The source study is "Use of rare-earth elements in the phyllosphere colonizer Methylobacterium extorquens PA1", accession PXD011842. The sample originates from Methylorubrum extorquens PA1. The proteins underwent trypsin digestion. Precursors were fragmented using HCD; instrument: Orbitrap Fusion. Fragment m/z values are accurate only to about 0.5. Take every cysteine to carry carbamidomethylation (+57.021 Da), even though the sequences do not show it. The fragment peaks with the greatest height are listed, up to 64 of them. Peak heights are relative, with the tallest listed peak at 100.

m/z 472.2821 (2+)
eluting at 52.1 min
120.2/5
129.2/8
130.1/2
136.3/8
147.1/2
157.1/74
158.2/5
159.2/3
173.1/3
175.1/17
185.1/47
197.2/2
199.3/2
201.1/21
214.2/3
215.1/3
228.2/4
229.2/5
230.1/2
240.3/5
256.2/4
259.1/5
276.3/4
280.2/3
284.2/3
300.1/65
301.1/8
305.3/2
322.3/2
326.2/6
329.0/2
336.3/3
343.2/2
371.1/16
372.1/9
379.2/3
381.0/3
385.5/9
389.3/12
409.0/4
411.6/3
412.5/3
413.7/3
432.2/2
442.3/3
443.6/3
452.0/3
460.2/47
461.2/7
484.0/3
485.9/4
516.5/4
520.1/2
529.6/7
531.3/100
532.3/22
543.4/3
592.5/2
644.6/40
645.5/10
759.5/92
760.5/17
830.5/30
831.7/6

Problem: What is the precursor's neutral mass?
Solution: 942.550 Da, from (m/z − 1.00728) × 2.

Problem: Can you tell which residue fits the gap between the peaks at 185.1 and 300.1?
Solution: The peaks are 115.0 apart, matching aspartate (D) with residue mass 115.0.

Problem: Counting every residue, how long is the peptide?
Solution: It has 9 residues.

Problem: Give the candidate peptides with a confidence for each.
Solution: LADIAALTR
Est. probability: 99%

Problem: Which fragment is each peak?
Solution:
531.3 → y5
759.5 → y7
157.1 → a2 or y1-H2O
300.1 → b3
460.2 → y4
185.1 → b2
644.6 → y6
830.5 → y8
532.3 → y5 isotope
175.1 → y1
760.5 → y7 isotope
371.1 → y3-H2O or y7-H2O^2+
389.3 → y3
645.5 → y6 isotope
461.2 → y4 isotope
831.7 → y8 isotope
276.3 → y2
442.3 → y4-H2O

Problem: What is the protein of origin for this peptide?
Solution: UDP-N-acetylglucosamine 1-carboxyvinyltransferase (murA, A9W480), residues 47 to 55.

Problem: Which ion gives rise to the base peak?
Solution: mz=531.3; ion=y5; description=the last 5 residues (AALTR), charge 1+

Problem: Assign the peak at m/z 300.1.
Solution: m/z: 300.1 | Ion: b3 | Description: the first 3 residues (LAD), charge 1+